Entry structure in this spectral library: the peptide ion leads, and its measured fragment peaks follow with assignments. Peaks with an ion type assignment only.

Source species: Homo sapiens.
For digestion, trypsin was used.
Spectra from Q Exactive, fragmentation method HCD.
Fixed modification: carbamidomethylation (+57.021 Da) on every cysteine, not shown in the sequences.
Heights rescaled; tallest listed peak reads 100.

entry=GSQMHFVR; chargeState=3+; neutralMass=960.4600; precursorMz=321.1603
(72.08,15) "imm. V"
(84.04,12) "imm. Q-NH3"
(101.07,18) "imm. Q"
(104.05,9) "imm. M"
(110.07,44) "imm. H"
(117.07,46) "a2"
(120.08,11) "imm. F"
(145.06,26) "b2"
(175.12,27) "y1"
(216.10,12) "int SQ"
(269.11,10) "int MH"
(274.19,22) "y2"
(279.66,46) "y4++"
(315.16,15) "prec-H2O+++"
(345.18,39) "y5++"
(400.70,100) "y6-NH3++"
(421.25,66) "y3"
(452.72,10) "y7++"
(558.31,45) "y4"
(689.35,11) "y5"
//
Estimated confidence: near certain, 99%

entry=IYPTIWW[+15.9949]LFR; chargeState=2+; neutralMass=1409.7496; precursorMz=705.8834
(120.08,3) "imm. F"
(136.08,48) "imm. Y"
(171.11,16) "int PT-CO"
(175.12,7) "y1"
(181.10,20) "int PT-H2O"
(199.11,29) "int PT"
(249.16,72) "a2"
(277.15,21) "b2"
(294.18,22) "int PTI-H2O"
(300.17,2) "int IW"
(312.19,18) "int PTI"
(322.19,5) "y2"
(435.27,6) "y3"
(457.24,5) "b4-H2O"
(498.27,10) "int PTIW"
(558.80,6) "y8-H2O++"
(567.81,52) "y8++"
(570.33,3) "b5-H2O"
(619.33,75) "y4-H2O"
(637.34,17) "y4"
(649.34,5) "y9++"
(700.34,2) "int PTIWW[+15.9949]"
(774.41,3) "b6"
(823.42,46) "y5"
(936.51,35) "y6"
(1019.55,3) "y7-H2O"
(1037.55,28) "y7"
(1116.60,10) "y8-H2O"
(1134.61,100) "y8"
//
Estimated confidence: very likely, 90%

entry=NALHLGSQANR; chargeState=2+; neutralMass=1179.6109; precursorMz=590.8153
(86.10,45) "imm. L/I"
(101.07,5) "imm. Q"
(110.07,54) "imm. H"
(158.09,16) "a2"
(175.12,12) "y1"
(186.09,40) "b2"
(223.15,9) "int LH-CO"
(251.15,21) "int LH"
(289.16,7) "y2"
(299.17,23) "b3"
(408.23,11) "a4"
(411.22,6) "b8++"
(436.23,43) "b4"
(441.73,68) "y8++"
(498.27,23) "y9++"
(521.32,9) "a5"
(533.79,7) "y10++"
(549.31,24) "b5"
(575.29,10) "y5"
(581.81,5) "prec-H2O++"
(582.30,33) "prec-NH3++"
(632.31,100) "y6"
(745.39,87) "y7"
(882.45,73) "y8"
(995.54,11) "y9"
//
Estimated confidence: near certain, 99%

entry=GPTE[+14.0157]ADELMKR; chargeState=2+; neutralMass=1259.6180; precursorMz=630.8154
(127.09,63) "a2"
(155.08,59) "b2"
(175.12,53) "y1"
(228.13,32) "a3"
(238.12,24) "b3-H2O"
(256.13,42) "b3"
(381.18,18) "b4-H2O"
(413.20,19) "int PTE[+14.0157]A"
(434.25,13) "y3"
(503.25,14) "y8++"
(544.77,46) "y9-H2O++"
(547.34,14) "y4"
(602.30,22) "y10++"
(621.81,29) "prec-H2O++"
(676.38,27) "y5"
(791.40,60) "y6"
(862.44,100) "y7"
(1005.50,61) "y8"
(1106.54,51) "y9"
//
Estimated confidence: very likely, 90%